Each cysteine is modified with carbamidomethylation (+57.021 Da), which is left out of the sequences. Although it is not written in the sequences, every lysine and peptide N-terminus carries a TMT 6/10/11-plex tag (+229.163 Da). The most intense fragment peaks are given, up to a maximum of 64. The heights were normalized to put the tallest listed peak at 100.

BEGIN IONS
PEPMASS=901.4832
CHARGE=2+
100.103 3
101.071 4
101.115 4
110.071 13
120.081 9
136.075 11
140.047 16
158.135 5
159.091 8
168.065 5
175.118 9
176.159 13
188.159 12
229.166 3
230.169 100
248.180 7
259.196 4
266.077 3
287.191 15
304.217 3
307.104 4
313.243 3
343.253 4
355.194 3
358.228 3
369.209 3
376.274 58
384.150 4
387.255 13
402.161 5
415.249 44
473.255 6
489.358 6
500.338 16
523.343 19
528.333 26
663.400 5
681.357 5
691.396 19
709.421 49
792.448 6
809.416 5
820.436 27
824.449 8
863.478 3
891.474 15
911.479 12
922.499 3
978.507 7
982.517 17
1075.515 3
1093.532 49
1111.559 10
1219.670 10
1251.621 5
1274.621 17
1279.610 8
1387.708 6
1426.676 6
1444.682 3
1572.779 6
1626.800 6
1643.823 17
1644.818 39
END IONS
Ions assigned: y1 at 376.274, y2 at 523.343, y3 at 709.421, y4 at 824.449, y5 at 911.479, y6 at 982.517, y7 at 1111.559, y8 at 1274.621, y9 at 1387.708, b1 at 287.191, b2 at 415.249, b3 at 528.333, b4 at 691.396, b5 at 820.436, b6 at 891.474, b7 at 978.507, b8 at 1093.532, b9 at 1279.610, b10 at 1426.676, b8-H2O at 1075.515, a1 at 259.196, a2 at 387.255, a3 at 500.338, a4 at 663.400, a5 at 792.448, a6 at 863.478, a9 at 1251.621, imm Q at 101.071, imm F at 120.081, imm Y at 136.075, imm W at 159.091, cleaved tag at 230.169
Peptide: GQIYEASDWFK, near certain
PTMs: only the fixed ones
Formula: C79[13C]8H126N16[15N]2O23
Monoisotopic mass: 1800.9452 Da
Bonds covered: 10 of 10
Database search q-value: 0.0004
Protein match: Tetratricopeptide repeat protein 21A/21B fourth ARM domain-containing protein (NEMVEDRAFT_v1g173010, A7SPW8)
Location: 544-554
Species: Nematostella vectensis
Order not fixed by the main ion series: none

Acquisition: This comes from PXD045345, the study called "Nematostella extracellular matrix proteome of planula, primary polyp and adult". Sample origin: Nematostella vectensis. The sample: material: decellularized mesoglea (extracellular matrix). The proteins had been digested by trypsin. Instrument of acquisition: Q Exactive.